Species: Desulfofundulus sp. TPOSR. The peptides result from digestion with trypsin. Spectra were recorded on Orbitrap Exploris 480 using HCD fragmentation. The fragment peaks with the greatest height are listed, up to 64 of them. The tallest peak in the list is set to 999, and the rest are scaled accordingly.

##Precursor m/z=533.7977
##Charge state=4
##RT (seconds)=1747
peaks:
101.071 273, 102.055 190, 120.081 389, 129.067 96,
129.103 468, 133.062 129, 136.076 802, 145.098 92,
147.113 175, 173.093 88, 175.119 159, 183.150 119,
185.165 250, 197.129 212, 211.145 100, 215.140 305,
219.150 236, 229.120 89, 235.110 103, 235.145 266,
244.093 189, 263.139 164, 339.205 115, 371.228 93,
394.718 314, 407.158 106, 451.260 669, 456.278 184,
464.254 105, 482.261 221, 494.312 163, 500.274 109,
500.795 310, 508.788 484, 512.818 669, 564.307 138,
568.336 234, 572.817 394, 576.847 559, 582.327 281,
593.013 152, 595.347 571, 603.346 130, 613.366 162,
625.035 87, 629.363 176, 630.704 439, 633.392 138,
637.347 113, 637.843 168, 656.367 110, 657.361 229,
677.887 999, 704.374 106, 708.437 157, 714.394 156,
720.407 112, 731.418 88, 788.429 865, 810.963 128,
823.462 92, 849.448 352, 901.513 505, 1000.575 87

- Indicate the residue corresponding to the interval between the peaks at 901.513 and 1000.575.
  Here the gap is 99.062, a match for valine (V) with its residue mass of 99.068.

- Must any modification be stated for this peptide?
  None to report.

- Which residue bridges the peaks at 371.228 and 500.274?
  They sit 129.046 apart, and that matches glutamate (E) (residue mass 129.043).

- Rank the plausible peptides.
  EIKEILDQYVIGQEQAKK
Probability correct: 99%

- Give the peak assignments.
  101.071 is imm Q, 102.055 is a1, 129.103 is y1-H2O, 136.076 is imm Y, 147.113 is y1, 215.140 is a2, 371.228 is b3, 394.718 is y7++, 407.158 is int DQY, 451.260 is y8++, 482.261 is b4-H2O, 500.274 is b4, 500.795 is y9++, 582.327 is y10++, 595.347 is b5-H2O, 603.346 is y5, 637.347 is y11-H2O++, 637.843 is y11-NH3++, 708.437 is b6-H2O, 788.429 is y7, 823.462 is b7-H2O, 901.513 is y8, 1000.575 is y9